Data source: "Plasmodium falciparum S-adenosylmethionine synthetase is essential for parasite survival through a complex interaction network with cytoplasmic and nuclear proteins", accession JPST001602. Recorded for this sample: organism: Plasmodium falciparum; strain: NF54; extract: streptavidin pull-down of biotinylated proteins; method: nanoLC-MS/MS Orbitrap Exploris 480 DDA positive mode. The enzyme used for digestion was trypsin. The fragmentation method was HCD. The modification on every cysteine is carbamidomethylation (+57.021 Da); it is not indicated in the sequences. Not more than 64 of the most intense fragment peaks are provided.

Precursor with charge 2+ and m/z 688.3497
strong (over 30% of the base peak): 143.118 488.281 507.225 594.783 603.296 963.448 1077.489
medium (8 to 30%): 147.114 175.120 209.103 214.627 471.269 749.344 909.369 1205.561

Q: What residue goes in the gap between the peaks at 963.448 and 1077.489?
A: Observed difference: 114.041. Matching residue: asparagine (N). Residue mass: 114.043.

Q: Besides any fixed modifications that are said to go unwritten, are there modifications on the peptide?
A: Modifications to report: none.

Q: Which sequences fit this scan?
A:
  AVKNDVEIDNMK	secure, 99%

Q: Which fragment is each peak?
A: a2+ = 143.118, y1+ = 147.114, y4+ = 507.225, y10-NH3++ = 594.783, y10++ = 603.296, y6+ = 749.344, y8+ = 963.448, y9+ = 1077.489, y10+ = 1205.561

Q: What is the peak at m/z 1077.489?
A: m/z 1077.489 is identified as y9+, representing the last 9 residues (NDVEIDNMK), charge 1+.

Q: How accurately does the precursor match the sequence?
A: The calculated m/z is 688.3479, so the error is +2.6 ppm.